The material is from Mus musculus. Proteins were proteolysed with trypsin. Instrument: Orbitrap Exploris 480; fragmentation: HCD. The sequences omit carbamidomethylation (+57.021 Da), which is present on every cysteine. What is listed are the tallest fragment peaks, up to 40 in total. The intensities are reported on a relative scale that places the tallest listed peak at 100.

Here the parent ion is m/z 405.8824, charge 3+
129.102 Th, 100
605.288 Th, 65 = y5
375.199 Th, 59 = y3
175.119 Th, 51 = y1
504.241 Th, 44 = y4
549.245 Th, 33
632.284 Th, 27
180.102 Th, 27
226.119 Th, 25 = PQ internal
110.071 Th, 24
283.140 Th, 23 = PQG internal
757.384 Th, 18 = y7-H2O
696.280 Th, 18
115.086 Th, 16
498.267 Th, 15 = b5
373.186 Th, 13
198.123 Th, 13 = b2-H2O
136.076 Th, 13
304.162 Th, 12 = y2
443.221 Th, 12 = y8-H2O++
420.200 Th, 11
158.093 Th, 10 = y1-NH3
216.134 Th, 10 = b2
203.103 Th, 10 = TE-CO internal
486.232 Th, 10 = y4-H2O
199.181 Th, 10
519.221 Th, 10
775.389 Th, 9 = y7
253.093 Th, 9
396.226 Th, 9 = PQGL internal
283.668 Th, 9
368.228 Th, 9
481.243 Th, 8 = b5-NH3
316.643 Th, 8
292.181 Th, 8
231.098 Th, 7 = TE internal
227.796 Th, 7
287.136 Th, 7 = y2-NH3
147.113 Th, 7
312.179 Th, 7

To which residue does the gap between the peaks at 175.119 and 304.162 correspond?
Here the gap is 129.043, a match for glutamate (E) with its residue mass of 129.043.

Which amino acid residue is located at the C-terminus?
It is arginine (R).

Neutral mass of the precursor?
The calculation (m/z − 1.00728) × 3 returns 1214.625 Da.

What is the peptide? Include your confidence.
SKPQGLTEAER - 0.90; KSPQGLTEAER - 0.05
These differ by one swap of neighbours.